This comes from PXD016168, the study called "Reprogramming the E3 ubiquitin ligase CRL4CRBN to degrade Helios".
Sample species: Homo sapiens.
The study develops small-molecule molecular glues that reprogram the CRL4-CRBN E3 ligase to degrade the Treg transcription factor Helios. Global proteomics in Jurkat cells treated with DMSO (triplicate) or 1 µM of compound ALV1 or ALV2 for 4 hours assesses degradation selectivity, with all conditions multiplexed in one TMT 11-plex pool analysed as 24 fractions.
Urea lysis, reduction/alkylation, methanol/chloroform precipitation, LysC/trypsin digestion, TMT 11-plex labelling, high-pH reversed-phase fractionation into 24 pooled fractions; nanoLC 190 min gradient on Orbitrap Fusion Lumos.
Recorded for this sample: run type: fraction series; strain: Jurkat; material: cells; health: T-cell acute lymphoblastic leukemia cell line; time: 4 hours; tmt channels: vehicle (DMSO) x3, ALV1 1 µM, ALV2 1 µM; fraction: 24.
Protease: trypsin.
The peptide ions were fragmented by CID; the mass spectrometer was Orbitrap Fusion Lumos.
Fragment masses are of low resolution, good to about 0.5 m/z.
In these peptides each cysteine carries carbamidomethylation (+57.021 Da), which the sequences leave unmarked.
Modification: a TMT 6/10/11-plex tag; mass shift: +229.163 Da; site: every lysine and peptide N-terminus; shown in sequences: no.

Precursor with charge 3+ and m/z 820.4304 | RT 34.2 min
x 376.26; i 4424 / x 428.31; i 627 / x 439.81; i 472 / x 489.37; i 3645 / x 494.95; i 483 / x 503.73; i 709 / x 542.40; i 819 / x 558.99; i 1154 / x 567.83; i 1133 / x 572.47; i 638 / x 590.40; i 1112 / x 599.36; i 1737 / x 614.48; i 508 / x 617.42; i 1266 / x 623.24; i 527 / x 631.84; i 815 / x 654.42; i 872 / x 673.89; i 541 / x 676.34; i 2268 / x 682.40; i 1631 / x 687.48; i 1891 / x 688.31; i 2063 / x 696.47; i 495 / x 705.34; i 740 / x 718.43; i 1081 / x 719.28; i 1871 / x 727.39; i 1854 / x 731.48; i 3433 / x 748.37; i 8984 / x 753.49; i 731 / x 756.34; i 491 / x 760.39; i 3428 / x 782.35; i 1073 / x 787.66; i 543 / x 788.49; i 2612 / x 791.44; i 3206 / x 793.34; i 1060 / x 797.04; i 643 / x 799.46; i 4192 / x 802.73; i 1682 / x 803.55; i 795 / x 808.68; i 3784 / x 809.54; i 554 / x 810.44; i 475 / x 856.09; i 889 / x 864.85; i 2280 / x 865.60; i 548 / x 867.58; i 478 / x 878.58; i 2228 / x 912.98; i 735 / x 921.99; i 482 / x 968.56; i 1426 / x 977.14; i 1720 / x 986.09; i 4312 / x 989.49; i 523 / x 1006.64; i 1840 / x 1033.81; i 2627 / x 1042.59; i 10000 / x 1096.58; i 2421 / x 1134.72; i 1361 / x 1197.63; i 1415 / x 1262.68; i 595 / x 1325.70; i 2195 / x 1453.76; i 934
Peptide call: PTGGPGGGGTQTQQQM(+15.99)NQLK (prob. 0.98)
Modifications: oxidation on M16
Chemical formula: C96[13C]8H173N29[15N]2O35S
Calculated mass: 2458.2640 Da
Intensity explained: 62%
Backbone bonds with an ion: 15 of 19
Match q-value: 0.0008
Protein's organism: Homo sapiens
Peak annotations:
y1: 376.26
y2: 489.37
y3: 617.42
y4: 731.48
y5: 878.58
y5 2+: 439.81
y6: 1006.64
y6 2+: 503.73
y7: 1134.72
y7 2+: 567.83
y8: 1262.68
y8 2+: 631.84
y9 2+: 682.40
y11 2+: 797.04
b2: 428.31
b4: 542.40
b6: 696.47
b7: 753.49
b9: 867.58
b10: 968.56
b11: 1096.58
b12: 1197.63
b13: 1325.70
b14: 1453.76
b14 2+: 727.39
b15 2+: 791.44
b16 2+: 864.85
b17 2+: 921.99
b18 2+: 986.09
b19 2+: 1042.59
y6-NH3: 989.49
b12-H2O 2+: 590.40
b13-H2O 2+: 654.42
b14-H2O 2+: 718.43
b16-H2O 2+: 856.09
b17-H2O 2+: 912.98
b18-H2O 2+: 977.14
b19-H2O 2+: 1033.81
b12 2+ or y3-H2O: 599.36